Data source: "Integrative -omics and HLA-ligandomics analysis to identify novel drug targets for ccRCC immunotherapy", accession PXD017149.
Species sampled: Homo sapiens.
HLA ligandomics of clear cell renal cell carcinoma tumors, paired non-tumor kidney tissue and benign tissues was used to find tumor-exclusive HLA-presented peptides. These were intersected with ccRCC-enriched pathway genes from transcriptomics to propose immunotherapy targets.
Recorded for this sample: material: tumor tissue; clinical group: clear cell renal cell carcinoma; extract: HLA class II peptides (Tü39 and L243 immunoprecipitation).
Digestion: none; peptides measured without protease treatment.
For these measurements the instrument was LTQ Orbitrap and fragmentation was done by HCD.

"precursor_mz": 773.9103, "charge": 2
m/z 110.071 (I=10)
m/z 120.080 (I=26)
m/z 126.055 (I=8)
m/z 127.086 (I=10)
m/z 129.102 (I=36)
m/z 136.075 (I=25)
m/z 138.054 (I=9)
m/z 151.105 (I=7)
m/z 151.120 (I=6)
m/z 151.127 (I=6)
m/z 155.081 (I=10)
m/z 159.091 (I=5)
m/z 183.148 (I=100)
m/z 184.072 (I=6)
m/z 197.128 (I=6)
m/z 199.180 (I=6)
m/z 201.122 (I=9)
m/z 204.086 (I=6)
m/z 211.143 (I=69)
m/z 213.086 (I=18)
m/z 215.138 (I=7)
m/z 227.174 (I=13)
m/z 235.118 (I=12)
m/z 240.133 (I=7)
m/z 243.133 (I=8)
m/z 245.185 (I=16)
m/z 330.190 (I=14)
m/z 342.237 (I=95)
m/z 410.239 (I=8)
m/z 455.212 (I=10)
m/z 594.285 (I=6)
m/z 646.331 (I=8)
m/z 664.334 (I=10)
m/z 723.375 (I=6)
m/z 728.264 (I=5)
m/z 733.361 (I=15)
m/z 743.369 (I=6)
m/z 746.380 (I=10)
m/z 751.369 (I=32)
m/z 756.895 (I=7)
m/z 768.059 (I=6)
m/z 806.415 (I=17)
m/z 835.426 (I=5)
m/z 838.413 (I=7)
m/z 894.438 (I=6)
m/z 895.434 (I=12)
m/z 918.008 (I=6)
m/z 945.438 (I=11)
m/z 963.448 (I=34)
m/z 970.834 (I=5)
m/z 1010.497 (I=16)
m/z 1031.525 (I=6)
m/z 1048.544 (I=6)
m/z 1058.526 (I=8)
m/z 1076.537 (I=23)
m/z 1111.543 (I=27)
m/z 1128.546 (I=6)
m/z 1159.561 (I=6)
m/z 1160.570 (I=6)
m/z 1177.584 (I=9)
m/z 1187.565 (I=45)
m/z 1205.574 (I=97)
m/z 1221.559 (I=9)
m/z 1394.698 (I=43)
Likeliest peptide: HPISTQSPDLEPIL (confidence 99%)
Monoisotopic mass: 1545.8039 Da
Precursor error: +1.4 ppm
Cleavages seen: 7 of 13
Taxon: Homo sapiens
Neutral mass: 1545.806 Da
Stretches of unproven order: H1-P2, I3-Q6, P8-D9
Ions assigned: 110.071 is imm(H) | 183.148 is internal PI-28 | 201.122 is internal IS | 211.143 is internal PI | 213.086 is internal PD | 215.138 is internal LE-28 | 227.174 is y2-18 | 235.118 is b2 | 243.133 is internal LE | 245.185 is y2 | 330.190 is b3-18 | 342.237 is y3 | 455.212 is internal PDLE | 594.285 is b11-18^2 | 646.331 is b6-18 | 664.334 is b6 | 723.375 is a7 | 733.361 is b7-18 | 751.369 is b7 | 945.438 is b9-18 | 963.448 is b9 | 1058.526 is b10-18 | 1076.537 is b10 | 1177.584 is a11 | 1187.565 is b11-18 | 1205.574 is b11